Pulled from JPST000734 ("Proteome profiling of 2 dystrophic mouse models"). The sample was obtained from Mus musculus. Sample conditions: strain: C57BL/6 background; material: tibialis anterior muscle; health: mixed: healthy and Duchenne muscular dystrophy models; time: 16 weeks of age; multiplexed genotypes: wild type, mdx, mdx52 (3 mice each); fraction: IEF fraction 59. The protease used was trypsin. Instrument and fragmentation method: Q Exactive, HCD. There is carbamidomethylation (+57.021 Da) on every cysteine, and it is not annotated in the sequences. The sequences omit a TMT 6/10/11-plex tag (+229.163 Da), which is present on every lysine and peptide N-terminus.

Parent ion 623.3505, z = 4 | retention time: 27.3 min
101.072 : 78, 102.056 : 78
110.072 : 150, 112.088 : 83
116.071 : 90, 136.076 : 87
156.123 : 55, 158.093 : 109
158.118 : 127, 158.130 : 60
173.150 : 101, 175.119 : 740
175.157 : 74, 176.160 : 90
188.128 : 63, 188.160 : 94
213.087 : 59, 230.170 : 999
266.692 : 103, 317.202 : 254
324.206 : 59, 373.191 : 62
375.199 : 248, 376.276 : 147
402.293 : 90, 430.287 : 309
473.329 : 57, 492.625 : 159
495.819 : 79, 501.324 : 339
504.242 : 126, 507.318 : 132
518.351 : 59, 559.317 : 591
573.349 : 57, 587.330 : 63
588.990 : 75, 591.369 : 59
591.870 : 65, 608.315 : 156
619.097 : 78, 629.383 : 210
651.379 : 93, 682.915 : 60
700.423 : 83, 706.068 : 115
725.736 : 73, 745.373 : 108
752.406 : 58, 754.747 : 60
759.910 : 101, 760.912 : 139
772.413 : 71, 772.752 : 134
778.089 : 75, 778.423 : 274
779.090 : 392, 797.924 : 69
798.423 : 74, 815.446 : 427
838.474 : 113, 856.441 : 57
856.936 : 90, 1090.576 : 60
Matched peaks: 175.119 y1, 375.199 y3, 504.242 y4, 492.625 y8 3+, 838.474 y10 2+, 559.317 y10 3+, 317.202 b1, 430.287 b2, 501.324 b3, 629.383 b4, 700.423 b5, 815.446 b6, 706.068 b13 3+, 158.093 y1-NH3, 798.423 b6-NH3, 402.293 a2, 473.329 a3, 619.097 p-NH3 4+, 101.072 Q immonium, 102.056 E immonium, 112.088 R-NH3 immonium, 230.170 cleaved tag
Leading candidate: SLAQADAEKQKEEAER - 99%
Modified residues: only the fixed ones
Calculated monoisotopic mass: 2489.3694 Da
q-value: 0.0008